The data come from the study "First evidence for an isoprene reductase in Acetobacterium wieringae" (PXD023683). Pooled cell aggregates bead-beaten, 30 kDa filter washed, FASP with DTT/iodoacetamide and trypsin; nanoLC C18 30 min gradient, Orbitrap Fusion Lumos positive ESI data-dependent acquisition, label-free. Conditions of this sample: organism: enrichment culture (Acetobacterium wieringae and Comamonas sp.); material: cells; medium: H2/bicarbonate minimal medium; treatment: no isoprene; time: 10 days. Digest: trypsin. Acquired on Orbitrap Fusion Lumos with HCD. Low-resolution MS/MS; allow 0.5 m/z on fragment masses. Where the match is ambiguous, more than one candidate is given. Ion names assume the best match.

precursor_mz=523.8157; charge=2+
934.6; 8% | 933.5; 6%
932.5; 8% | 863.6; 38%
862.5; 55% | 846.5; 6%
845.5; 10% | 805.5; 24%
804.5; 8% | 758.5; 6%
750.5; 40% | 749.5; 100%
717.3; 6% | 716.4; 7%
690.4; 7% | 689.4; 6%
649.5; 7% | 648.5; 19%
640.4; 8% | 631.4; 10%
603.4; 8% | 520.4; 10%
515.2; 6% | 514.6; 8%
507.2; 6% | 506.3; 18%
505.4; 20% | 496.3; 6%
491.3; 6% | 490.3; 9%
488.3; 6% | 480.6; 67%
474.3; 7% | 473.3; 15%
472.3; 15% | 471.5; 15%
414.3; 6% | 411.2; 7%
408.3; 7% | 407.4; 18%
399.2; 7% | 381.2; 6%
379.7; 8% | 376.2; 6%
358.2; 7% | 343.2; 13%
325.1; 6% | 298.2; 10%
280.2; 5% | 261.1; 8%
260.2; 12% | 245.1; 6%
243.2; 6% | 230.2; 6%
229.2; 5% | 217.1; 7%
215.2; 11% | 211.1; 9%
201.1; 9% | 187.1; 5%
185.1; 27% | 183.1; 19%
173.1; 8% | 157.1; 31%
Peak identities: 260.2 y2 +LK, 407.4 y3 +F, 520.4 y4 +I, 648.5 y5 +Q, 749.5 y6 +T, 862.5 y7 +I, 480.6 y8^2+ +P, 185.1 b2 +SP, 298.2 b3 +I, 399.2 b4 +T, 640.4 b6 +QI, 243.2 y2-NH3, 631.4 y5-NH3, 845.5 y7-NH3, 471.5 y8-H2O^2+, 280.2 b3-H2O, 381.2 b4-H2O, 157.1 a2, 408.3 y3 iso1, 649.5 y5 iso1, 750.5 y6 iso1, 846.5 y7-NH3 iso1, 863.6 y7 iso1
Assignment: SPITQIFLK
ID confidence: high, 99%
Chemical formula: C50H83N11O13
Calculated mass: 1045.6172 Da
Precursor mass error: -0.3 ppm
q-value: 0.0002